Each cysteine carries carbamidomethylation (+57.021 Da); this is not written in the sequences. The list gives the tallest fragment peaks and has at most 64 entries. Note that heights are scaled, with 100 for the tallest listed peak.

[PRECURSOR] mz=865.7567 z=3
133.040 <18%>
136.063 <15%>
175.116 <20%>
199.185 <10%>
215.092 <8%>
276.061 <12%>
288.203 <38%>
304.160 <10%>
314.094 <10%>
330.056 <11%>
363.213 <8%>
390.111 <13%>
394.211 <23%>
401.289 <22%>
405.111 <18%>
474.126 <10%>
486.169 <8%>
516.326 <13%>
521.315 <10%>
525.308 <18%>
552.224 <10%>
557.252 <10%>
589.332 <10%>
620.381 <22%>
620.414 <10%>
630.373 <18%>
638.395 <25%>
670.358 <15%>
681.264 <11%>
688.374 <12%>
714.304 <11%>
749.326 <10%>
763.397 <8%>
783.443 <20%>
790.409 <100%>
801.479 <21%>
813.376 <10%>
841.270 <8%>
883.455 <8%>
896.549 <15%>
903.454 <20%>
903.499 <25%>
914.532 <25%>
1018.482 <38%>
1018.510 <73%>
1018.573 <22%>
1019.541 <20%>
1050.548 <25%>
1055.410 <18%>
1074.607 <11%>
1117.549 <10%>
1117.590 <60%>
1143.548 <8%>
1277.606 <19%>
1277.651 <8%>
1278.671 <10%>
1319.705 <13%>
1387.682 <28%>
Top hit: LIAGPSVYICDECVDLCNDIIR
Match probability: 90%
Next best: nothing close
Elemental formula: C110H179N29O37S3
Theoretical neutral mass: 2594.2179 Da
Intensity explained: 28%
Bonds covered: 9 of 21
Protein: ATP-dependent Clp protease ATP-binding subunit ClpX (clpX, P0A6H3)
Protein's organism: Escherichia coli
Precursor neutral mass: 2594.248 Da
Order not shown by the fragments: L1-V7, Y8-I9, C10-E12, L16-D19
Labelled peaks: {"175.12": "y1", "288.20": "y2", "401.29": "y3", "521.32": "b6-H2O", "620.38": "b7-H2O", "638.40": "b7", "783.44": "b8-H2O", "903.45": "y7", "914.53": "b9", "1018.51": "y8", "1117.55": "y9", "1277.61": "y10"}

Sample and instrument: Sample species: Escherichia coli. The sample: extract: phosphopeptide enrichment. Protease: trypsin. Recorded on TripleTOF 5600.